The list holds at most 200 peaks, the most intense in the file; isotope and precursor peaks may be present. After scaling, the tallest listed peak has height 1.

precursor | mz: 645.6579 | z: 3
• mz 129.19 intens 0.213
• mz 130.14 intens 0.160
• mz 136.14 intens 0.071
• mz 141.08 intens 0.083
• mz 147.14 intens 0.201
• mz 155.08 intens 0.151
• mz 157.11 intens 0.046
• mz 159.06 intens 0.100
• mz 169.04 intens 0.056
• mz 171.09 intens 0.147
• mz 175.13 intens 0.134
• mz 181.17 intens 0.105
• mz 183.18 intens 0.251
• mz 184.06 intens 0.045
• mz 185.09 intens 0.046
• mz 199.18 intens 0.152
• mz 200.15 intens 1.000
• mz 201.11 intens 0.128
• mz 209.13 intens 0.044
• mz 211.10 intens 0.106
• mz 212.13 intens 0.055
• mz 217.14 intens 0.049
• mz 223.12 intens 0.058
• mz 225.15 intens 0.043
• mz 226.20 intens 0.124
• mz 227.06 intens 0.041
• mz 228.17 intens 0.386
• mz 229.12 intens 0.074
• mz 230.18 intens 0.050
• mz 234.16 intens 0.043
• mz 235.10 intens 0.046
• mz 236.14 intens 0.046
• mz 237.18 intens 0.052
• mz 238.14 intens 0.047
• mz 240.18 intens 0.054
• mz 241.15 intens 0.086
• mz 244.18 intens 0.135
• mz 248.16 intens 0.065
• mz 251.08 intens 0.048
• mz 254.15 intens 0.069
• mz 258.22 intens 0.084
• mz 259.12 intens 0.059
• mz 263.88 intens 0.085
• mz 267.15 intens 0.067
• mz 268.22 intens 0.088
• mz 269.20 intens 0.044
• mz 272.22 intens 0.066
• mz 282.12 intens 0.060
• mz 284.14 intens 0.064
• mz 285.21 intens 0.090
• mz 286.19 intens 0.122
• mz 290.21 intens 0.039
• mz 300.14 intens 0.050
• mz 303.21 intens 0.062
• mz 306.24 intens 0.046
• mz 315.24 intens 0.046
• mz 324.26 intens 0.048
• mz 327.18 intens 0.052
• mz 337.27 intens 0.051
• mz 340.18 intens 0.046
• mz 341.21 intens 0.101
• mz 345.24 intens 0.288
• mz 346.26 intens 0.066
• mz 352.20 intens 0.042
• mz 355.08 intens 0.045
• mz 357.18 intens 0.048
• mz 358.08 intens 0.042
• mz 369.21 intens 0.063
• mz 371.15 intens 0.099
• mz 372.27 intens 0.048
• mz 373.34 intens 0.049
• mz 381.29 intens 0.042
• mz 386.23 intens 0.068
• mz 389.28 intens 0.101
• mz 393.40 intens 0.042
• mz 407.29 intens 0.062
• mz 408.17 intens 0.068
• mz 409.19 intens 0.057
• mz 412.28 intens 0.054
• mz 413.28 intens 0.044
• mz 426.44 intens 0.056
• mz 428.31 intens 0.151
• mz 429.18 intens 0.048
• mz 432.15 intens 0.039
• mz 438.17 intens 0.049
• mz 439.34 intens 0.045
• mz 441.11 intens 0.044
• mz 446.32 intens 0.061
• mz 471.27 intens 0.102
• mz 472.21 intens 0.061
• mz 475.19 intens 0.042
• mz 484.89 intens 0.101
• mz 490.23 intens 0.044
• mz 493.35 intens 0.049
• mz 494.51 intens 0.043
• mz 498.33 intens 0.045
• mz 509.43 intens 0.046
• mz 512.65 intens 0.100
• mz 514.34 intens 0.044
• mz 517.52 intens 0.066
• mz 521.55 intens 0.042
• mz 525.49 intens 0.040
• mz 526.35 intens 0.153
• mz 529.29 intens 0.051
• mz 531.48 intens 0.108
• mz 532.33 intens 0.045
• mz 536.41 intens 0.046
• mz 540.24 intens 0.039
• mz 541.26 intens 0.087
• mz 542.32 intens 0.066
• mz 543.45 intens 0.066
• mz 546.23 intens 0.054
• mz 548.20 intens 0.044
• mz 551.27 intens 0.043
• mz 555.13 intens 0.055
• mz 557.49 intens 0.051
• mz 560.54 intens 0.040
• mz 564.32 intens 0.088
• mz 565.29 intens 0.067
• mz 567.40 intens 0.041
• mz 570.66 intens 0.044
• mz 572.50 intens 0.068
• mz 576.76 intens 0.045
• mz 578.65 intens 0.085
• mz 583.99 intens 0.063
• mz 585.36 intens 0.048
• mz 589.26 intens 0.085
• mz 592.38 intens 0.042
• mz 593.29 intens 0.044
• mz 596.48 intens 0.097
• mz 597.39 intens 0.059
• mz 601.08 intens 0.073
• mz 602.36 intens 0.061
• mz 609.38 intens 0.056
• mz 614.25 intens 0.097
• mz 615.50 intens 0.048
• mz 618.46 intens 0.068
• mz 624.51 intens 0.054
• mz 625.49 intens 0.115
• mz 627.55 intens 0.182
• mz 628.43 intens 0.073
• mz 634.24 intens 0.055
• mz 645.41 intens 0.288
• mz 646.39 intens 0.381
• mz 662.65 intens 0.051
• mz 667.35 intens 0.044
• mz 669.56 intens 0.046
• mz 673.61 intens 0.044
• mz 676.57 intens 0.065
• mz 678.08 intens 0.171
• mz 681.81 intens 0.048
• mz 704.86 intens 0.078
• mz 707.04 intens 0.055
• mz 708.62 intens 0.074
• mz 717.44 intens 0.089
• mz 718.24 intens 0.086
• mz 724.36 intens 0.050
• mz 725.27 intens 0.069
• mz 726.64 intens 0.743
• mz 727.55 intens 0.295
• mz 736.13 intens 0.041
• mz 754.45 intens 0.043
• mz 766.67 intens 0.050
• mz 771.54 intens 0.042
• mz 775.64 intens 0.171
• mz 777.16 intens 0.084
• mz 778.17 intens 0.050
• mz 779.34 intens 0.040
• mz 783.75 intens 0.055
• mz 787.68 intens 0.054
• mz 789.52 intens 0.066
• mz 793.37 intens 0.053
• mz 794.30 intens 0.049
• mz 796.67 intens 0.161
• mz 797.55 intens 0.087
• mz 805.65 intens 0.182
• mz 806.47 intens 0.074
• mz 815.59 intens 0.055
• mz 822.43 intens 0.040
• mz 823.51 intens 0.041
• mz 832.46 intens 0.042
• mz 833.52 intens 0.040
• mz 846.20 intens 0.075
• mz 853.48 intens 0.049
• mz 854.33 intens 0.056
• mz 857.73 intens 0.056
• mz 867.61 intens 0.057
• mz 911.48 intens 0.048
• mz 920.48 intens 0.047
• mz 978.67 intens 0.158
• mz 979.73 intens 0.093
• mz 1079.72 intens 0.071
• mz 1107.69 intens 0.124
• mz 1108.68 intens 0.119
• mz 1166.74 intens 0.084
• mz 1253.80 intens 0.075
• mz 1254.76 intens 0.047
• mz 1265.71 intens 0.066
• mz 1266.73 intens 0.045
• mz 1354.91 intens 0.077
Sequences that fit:
  NLGTPTSSTPRPSIT(ph)PTK: fairly confident, 85%
  NLGTPTSSTPRPS(ph)ITPTK: doubtful, 5%
Localization is not certain.
Elemental formula: C79H136N23O31P; From protein: Phospholipid transfer protein C2CD2L (C2cd2l, Q80X80); Location: 414-431; Observed mass: 1933.952 Da
Fragment assignments for the first candidate: 200.15 a2; 726.64 y14-H3PO4^2+ or y13^2+; 228.17 b2; 345.24 y3; 129.19 y1-H2O; 147.14 y1; 805.65 y16-H3PO4^2+; 627.55 y12-H3PO4^2+; 678.08 y13-H3PO4^2+; 775.64 y14^2+; 526.35 y4; 428.31 y4-H3PO4; 211.10 b2-NH3; 596.48 b12-H2O^2+; 285.21 b3; 268.22 b3-NH3; 263.88 y4^2+; 589.26 y10^2+; 777.16 y15-H3PO4^2+; 386.23 b4; 248.16 y2; 429.18 y4-H3PO4 iso1; 823.51 y7

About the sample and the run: Sample origin: Mus musculus. Recorded on Orbitrap Fusion Lumos. Fragment tolerance: 0.5 m/z.